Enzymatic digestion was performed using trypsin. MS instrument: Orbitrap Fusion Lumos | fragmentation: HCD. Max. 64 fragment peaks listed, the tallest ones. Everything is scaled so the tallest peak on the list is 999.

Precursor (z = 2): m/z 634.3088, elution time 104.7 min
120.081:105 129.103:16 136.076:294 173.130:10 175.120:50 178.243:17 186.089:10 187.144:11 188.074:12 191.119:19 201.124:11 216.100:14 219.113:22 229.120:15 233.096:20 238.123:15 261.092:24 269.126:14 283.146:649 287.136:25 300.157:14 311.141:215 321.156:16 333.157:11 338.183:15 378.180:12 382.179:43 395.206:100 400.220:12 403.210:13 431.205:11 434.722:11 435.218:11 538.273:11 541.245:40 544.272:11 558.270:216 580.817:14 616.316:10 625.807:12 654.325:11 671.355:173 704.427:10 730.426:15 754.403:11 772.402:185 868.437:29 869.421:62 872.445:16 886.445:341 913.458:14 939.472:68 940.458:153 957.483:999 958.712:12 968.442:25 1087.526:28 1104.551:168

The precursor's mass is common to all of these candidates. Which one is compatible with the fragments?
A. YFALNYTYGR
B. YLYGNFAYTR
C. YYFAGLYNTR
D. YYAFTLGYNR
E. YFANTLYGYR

Choice E, YFANTLYGYR. Compare the matched b and y ions: 7 for A, 2 for B, 2 for C, 2 for D and 11 for E.

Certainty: very high
Peak identities: y8+ = 957.48; a2+ = 283.15; y7+ = 886.45; imm Y = 136.08; y4+ = 558.27; b2+ = 311.14; y6+ = 772.40; y5+ = 671.36; y9+ = 1104.55; y8-NH3+ = 940.46; imm F = 120.08; y3+ = 395.21; y8-H2O+ = 939.47; y7-NH3+ = 869.42; y1+ = 175.12; b3+ = 382.18; y4-NH3+ = 541.25; y7-H2O+ = 868.44; y9-NH3+ = 1087.53; int ANT = 287.14; int FA = 219.11; int FA-CO = 191.12; y2-NH3+ = 321.16; y2+ = 338.18; int NT = 216.10; int ANT-H2O = 269.13; y3-NH3+ = 378.18; int ANTL = 400.22; y9-NH3++ = 544.27; y7-NH3++ = 435.22; y5-NH3+ = 654.33; int FAN = 333.16; y7-H2O++ = 434.72; int AN = 186.09